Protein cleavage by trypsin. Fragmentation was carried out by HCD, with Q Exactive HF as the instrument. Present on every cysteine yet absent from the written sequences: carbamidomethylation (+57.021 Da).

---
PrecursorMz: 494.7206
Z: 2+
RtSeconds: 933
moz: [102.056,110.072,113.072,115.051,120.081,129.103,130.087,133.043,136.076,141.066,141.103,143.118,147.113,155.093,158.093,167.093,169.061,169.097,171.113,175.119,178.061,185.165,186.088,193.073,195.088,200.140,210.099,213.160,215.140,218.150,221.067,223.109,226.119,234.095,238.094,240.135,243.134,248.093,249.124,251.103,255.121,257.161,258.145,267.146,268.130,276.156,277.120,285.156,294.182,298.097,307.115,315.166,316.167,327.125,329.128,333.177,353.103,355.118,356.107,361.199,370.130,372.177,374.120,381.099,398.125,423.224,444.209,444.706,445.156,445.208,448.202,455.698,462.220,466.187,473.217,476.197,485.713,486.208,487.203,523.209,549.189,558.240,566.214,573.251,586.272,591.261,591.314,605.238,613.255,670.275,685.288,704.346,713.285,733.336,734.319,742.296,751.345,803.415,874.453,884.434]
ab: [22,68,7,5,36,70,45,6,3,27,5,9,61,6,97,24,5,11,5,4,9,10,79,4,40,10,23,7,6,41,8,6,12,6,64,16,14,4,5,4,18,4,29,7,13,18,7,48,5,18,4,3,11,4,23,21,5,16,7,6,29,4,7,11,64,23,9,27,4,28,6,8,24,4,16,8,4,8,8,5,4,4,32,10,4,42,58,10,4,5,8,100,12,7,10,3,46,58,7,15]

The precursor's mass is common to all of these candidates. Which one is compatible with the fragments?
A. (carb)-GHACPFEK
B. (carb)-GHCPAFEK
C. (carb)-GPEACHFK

Chosen: B ((carb)-GHCPAFEK). Ion types: b and y; matched: 8 for A, 11 for B and 5 for C.

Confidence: 85%
What each peak is:
m/z 147.113: y1
m/z 276.156: y2
m/z 423.224: y3
m/z 591.314: y5
m/z 751.345: y6
m/z 444.706: y7^2
m/z 238.094: b2
m/z 398.125: b3
m/z 248.093: b4^2
m/z 566.214: b5
m/z 713.285: b6
m/z 129.103: y1-H2O
m/z 130.087: y1-NH3
m/z 258.145: y2-H2O
m/z 733.336: y6-H2O
m/z 734.319: y6-NH3
m/z 210.099: a2
m/z 370.130: a3
m/z 685.288: a6
m/z 485.713: parent-H2O^2
m/z 486.208: parent-NH3^2
m/z 316.167: int(PAF)
m/z 329.128: int(CPA)
m/z 445.208: int(PAFE)
m/z 466.187: int(HCPA)
m/z 476.197: int(CPAF)
m/z 102.056: immonium E
m/z 110.072: immonium H
m/z 120.081: immonium F
m/z 133.043: immonium C(cam)